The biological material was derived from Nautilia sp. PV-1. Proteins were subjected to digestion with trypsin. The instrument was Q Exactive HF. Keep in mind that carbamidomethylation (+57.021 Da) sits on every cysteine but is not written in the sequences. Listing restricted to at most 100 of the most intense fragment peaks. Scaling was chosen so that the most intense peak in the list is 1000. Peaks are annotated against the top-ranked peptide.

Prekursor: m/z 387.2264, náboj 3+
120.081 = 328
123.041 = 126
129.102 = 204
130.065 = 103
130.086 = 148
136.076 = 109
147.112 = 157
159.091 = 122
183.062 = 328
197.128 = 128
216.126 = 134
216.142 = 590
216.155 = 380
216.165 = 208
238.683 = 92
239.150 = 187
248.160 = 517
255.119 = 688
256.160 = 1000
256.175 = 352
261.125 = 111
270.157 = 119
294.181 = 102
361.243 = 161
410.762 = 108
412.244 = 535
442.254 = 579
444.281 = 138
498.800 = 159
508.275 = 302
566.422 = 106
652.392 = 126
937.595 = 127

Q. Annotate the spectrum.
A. y1 +K (147.112); y2 +T (248.160); y3 +L (361.243); y4 +M[Oxidation] (508.275); b2 +VR (256.175); b3 +W (442.254); b4²⁺ +P (270.157); b5 +L (652.392); y1-H2O (129.102); y1-NH3 (130.086); y4-CH4SO (444.281); b2-NH3 (239.150); b2-NH3²⁺ (120.081); imm(W) (159.091)

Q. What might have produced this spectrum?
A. VRWPLM[Oxidation]LTK, 0.99

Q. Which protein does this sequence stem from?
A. Small ribosomal subunit protein uS9 (rpsI, B9L610, Nautilia profundicola), residues 50 to 58.

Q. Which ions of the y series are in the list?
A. y1, y2, y3 and y4.

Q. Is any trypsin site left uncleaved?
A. Cleavage did not occur after R2; the total is 1.

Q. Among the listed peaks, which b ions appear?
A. b2, b3, b4 and b5.